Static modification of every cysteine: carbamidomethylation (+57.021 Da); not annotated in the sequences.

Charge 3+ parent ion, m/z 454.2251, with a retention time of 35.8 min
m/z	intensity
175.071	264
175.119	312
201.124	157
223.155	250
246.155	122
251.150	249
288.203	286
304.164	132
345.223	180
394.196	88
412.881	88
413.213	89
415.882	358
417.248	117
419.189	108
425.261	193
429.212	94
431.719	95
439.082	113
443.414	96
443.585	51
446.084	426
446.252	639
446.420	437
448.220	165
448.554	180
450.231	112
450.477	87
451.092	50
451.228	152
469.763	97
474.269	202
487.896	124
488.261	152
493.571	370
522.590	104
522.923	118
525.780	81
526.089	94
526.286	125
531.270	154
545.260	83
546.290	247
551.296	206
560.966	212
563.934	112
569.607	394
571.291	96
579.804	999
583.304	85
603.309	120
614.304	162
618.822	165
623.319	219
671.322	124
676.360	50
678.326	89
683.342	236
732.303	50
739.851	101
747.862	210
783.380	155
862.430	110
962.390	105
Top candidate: DSGYRVHEELR - 0.99
Theoretical neutral mass: 1359.6531 Da; Explained intensity: 35%; Backbone bonds with an ion: 9 of 10; Organism: Homo sapiens; Measured neutral mass: 1359.653 Da; Order taken from the database: R5-V6
What each peak is:
175.071	264	a2
175.119	312	y1
201.124	157	?
223.155	250	?
246.155	122	?
251.150	249	?
288.203	286	y2
304.164	132	?
345.223	180	?
394.196	88	?
412.881	88	?
413.213	89	?
415.882	358	y10+++
417.248	117	y3
419.189	108	?
425.261	193	?
429.212	94	?
431.719	95	?
439.082	113	?
443.414	96	?
443.585	51	?
446.084	426	?
446.252	639	?
446.420	437	?
448.220	165	prec-H2O+++
448.554	180	prec-NH3+++
450.231	112	?
450.477	87	?
451.092	50	?
451.228	152	?
469.763	97	y7++
474.269	202	?
487.896	124	?
488.261	152	?
493.571	370	?
522.590	104	?
522.923	118	?
525.780	81	?
526.089	94	?
526.286	125	?
531.270	154	?
545.260	83	?
546.290	247	y4
551.296	206	y8++
560.966	212	?
563.934	112	?
569.607	394	?
571.291	96	y9-NH3++
579.804	999	y9++
583.304	85	?
603.309	120	?
614.304	162	y10-H2O++
618.822	165	?
623.319	219	y10++
671.322	124	?
676.360	50	?
678.326	89	b6
683.342	236	y5
732.303	50	?
739.851	101	?
747.862	210	?
783.380	155	?
862.430	110	?
962.390	105	?

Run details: This sample is of Homo sapiens origin. Sample details: strain: NB4; material: cells; medium: RPMI-1640; method: label-free nanoLC-MS/MS, Q Exactive, Top10 HCD. The fragmentation method was HCD.